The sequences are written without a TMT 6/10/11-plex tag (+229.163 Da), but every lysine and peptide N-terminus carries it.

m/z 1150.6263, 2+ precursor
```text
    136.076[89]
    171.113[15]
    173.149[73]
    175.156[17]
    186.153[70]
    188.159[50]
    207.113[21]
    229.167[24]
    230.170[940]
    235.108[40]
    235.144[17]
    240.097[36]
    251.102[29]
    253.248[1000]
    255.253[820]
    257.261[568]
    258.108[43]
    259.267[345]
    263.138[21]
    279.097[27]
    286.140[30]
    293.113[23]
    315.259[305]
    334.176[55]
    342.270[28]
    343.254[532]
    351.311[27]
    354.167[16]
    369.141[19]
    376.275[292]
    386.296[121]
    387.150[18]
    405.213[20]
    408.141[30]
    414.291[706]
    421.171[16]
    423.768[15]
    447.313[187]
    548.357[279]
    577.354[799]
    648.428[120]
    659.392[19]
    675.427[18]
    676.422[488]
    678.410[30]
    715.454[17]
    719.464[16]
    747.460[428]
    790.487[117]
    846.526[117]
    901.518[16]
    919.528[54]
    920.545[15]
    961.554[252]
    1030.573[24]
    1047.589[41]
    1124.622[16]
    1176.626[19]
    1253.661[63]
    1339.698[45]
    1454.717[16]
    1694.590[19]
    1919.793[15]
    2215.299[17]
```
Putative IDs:
1. LAYVAVDYEQELETAK (confidence 99%)
Chemical formula: C99[13C]8H168N20[15N]2O33
Precursor mass error: +1.2 ppm
Matched intensity: 67%
Bond coverage: 14 of 15
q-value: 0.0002
Residues the ladder does not order: L12-E13
Peak annotations: 230.170 -> whole tag, 577.354 -> b3, 414.291 -> b2, 343.254 -> b1, 676.422 -> b4, 747.460 -> b5, 315.259 -> a1, 376.275 -> y1, 548.357 -> y3, 961.554 -> b7, 447.313 -> y2, 386.296 -> a2, 648.428 -> a4, 790.487 -> y5, 846.526 -> b6, 136.076 -> imm(Y), 1253.661 -> b9, 334.176 -> AYV internal, 919.528 -> y6, 1339.698 -> y9, 258.108 -> EQ internal, 1047.589 -> y7, 235.108 -> AY internal, 240.097 -> EQ-H2O internal, 408.141 -> DYE internal, 286.140 -> AVD internal, 251.102 -> DY-CO internal, 279.097 -> DY internal, 293.113 -> YE internal, 207.113 -> AY-CO internal, 263.138 -> YV internal, 405.213 -> AYVA internal, 369.141 -> EQE-H2O internal, 1176.626 -> y8, 659.392 -> y4-H2O, 387.150 -> EQE internal, 235.144 -> YV-CO internal, 719.464 -> a5, 901.518 -> y6-H2O, 1124.622 -> b8, 421.171 -> YEQ internal, 1454.717 -> y10, 171.113 -> VA internal

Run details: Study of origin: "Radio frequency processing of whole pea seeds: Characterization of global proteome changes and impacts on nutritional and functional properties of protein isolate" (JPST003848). Sample species: Lathyrus oleraceus subsp. oleraceus. Sample conditions: material: seed protein isolate. Proteins were cut into peptides with trypsin. MS used: Q Exactive.